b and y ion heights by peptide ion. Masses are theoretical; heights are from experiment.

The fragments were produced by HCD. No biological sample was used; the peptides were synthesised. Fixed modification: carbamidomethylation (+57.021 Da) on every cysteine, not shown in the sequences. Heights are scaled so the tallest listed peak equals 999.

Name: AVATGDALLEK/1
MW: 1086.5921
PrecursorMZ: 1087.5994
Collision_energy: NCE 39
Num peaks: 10
147.1128 698 y1+
171.1128 999 b2+
242.1499 672 b3+
276.1554 645 y2+
343.1976 257 b4+
389.2395 629 y3+
502.3235 255 y4+
515.2460 584 b6+
573.3607 314 y5+
586.2831 469 b7+

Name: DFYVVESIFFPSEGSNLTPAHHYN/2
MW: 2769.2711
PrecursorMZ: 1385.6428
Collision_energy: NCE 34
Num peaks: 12
263.1026 537 b2+
296.1241 30 y2+
426.1660 999 b3+
433.1830 206 y3+
525.2344 490 b4+
570.2419 123 y4+
624.3028 144 b5+
738.3318 349 y6+
753.3454 66 b6+
839.3795 64 y7+
840.3774 82 b7+
1210.5599 30 y11+

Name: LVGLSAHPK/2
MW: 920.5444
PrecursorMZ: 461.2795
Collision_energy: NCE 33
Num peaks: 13
147.1128 137 y1+
213.1598 273 b2+
244.1656 174 y2+
270.1812 123 b3+
326.6925 12 y6++
355.2032 18 y7++
381.2245 93 y3+
404.7374 44 y8++
452.2616 37 y4+
539.2936 202 y5+
652.3777 64 y6+
709.3992 999 y7+
808.4676 139 y8+

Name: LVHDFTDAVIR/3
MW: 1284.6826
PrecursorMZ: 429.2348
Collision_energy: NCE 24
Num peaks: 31
144.6051 6 y2++
175.1190 115 y1+
194.1394 100 y3++
213.1598 31 b2+
229.6579 77 y4++
233.1264 18 b4++
287.1714 51 y5++
288.2030 999 y2+
306.6606 18 b5++
337.6952 27 y6++
350.2187 51 b3+
357.1845 85 b6++
387.2714 795 y3+
411.2294 3 y7++
414.6980 281 b7++
450.2165 68 b8++
458.3085 590 y4+
465.2456 117 b4+
468.7429 3 y8++
499.7507 3 b9++
537.2723 48 y9++
573.3355 510 y5+
586.8066 38 y10++
612.3140 126 b5+
674.3832 30 y6+
713.3617 64 b6+
821.4516 4 y7+
828.3887 164 b7+
899.4258 132 b8+
936.4785 7 y8+
998.4942 7 b9+

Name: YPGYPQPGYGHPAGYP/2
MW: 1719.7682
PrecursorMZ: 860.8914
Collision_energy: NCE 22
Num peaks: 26
116.0706 3 y1+
261.1234 6 b2+
279.1339 4 y2+
318.1448 20 b3+
481.2082 61 b4+
504.2453 35 y5+
578.2609 3 b5+
609.2723 8 b11++
620.7909 16 y12++
641.3042 3 y6+
657.7988 3 b12++
693.3173 32 b13++
698.3256 6 y7+
706.3195 26 b6+
721.8280 41 b14++
730.8333 7 y14++
779.3597 28 y15++
803.3597 285 b15++
803.3723 285 b7+
861.3890 999 y8+
1015.4632 30 y10+
1080.4785 4 b10+
1143.5217 3 y11+
1217.5375 36 b11+
1240.5746 58 y12+
1460.6593 3 y14+

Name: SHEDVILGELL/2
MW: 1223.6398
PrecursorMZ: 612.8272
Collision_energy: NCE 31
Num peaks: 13
132.1019 167 y1+
225.0982 115 b2+
245.1860 426 y2+
354.1408 87 b3+
397.7058 60 b7++
426.2165 106 b8++
469.1678 170 b4+
568.2361 594 b5+
681.3203 857 b6+
794.4043 363 b7+
851.4258 369 b8+
980.4683 999 b9+
1093.5524 64 b10+

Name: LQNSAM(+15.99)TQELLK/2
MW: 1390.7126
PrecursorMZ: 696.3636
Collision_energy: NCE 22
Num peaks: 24
147.1128 145 y1+
242.1499 754 b2+
260.1969 96 y2+
356.1928 122 b3+
373.2809 55 y3+
443.2249 83 b4+
502.3235 71 y4+
514.2620 49 b5+
518.7708 10 y9++
575.7922 177 y10++
630.3821 48 y5+
639.8215 235 y11++
661.2974 38 b6+
731.4298 120 y6+
762.3451 16 b7+
878.4652 171 y7+
890.4036 26 b8+
949.5023 194 y8+
1019.4462 35 b9+
1036.5343 235 y9+
1132.5303 84 b10+
1150.5773 999 y10+
1245.6144 87 b11+
1278.6359 6 y11+

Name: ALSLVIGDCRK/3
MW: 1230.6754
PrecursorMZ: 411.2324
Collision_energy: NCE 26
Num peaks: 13
147.1128 432 y1+
185.1284 358 b2+
272.1605 51 b3+
303.2139 50 y2+
374.6922 402 y6++
424.2263 573 y7++
463.2446 304 y3+
480.7684 207 y8++
524.2844 933 y9++
580.8264 156 y10++
635.2930 999 y5+
748.3770 731 y6+
847.4454 283 y7+

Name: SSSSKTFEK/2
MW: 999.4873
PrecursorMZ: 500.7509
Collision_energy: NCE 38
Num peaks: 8
147.1128 999 y1+
175.0713 263 b2+
370.2029 72 y6++
423.2238 161 y3+
457.2349 179 y8++
524.2715 285 y4+
739.3985 137 y6+
826.4305 260 y7+

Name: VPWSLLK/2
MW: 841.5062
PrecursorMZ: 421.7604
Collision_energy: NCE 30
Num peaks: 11
147.1128 126 y1+
197.1284 49 b2+
260.1969 60 y2+
323.6998 2 y5++
372.2262 999 y6++
373.2809 38 y3+
460.3130 174 y4+
470.2398 3 b4+
583.3239 4 b5+
646.3923 334 y5+
743.4450 289 y6+

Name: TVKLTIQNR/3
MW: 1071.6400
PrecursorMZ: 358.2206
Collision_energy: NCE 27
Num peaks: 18
175.1190 109 y1+
201.1234 71 b2+
209.1139 16 y3++
265.6559 18 y4++
272.1787 23 b5++
289.1619 250 y2+
316.1797 3 y5++
329.2183 25 b3+
417.2205 999 y3+
436.7693 278 y7++
442.3024 95 b4+
486.3035 44 y8++
530.3045 176 y4+
543.3501 274 b5+
631.3522 268 y5+
656.4341 19 b6+
744.4363 232 y6+
872.5312 3 y7+

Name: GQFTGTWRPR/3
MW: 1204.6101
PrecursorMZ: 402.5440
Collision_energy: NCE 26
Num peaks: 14
175.1190 13 y1+
186.0873 123 b2+
272.1717 22 y2+
307.6797 8 y4++
333.1557 7 b3+
358.2036 12 y5++
386.7143 114 y6++
437.2381 269 y7++
510.7723 999 y8++
516.2565 4 b9++
614.3521 5 y4+
715.3998 2 y5+
772.4213 17 y6+
873.4689 5 y7+